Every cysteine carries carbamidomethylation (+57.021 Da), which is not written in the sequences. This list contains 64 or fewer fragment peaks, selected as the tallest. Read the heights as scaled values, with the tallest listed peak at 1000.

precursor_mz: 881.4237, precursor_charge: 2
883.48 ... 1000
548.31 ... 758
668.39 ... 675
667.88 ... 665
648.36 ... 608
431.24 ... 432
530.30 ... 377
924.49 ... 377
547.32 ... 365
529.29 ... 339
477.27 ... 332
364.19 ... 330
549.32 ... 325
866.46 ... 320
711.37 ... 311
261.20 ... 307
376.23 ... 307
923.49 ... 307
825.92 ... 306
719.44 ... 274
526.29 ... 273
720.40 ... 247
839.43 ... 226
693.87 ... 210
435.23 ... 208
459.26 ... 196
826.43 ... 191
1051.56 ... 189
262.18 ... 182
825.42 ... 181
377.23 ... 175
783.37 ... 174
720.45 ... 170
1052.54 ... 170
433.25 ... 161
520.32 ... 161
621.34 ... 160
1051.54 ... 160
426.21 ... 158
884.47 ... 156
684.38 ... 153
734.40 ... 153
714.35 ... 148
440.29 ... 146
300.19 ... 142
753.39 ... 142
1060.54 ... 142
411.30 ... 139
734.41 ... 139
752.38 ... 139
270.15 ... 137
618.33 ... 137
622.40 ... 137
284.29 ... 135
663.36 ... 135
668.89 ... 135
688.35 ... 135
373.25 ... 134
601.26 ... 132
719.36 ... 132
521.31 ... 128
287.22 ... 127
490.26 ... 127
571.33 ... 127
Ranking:
1. LFDTAYQGFATGDLDK | strong, 90%
Modifications: none | Formula: C80H116N18O27 | Backbone bonds with an ion: 12 of 15 | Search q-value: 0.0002 | From protein: Aspartate aminotransferase, cytoplasmic (AAT2, P23542) | Location: 214-229 | Neutral mass: 1760.833 Da | Residues the ladder does not order: L1-F2, D13-L14, D15-K16
Peak identities: b2 = 261.20, y2 = 262.18, b3 = 376.23, b4-H2O = 459.26, b4 = 477.27, y4 = 490.26, a5 = 520.32, y10²⁺ = 526.29, b5-H2O = 530.30, y5 = 547.32, b5 = 548.31, b5 isotope = 549.32, y6 = 648.36, y13²⁺ = 693.87, b6 = 711.37, y7 = 719.44, b7 = 839.43, y8 = 866.46, y9 = 923.49, y10 = 1051.56

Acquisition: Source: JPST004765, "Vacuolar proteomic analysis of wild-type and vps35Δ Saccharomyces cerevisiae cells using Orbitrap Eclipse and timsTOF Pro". The sample under study is from Saccharomyces cerevisiae. Recorded for this sample: strain: BY4741; material: isolated vacuoles; genotype: wild type; time: stationary phase. The digestion used trypsin. Fragment tolerance: 0.5 m/z.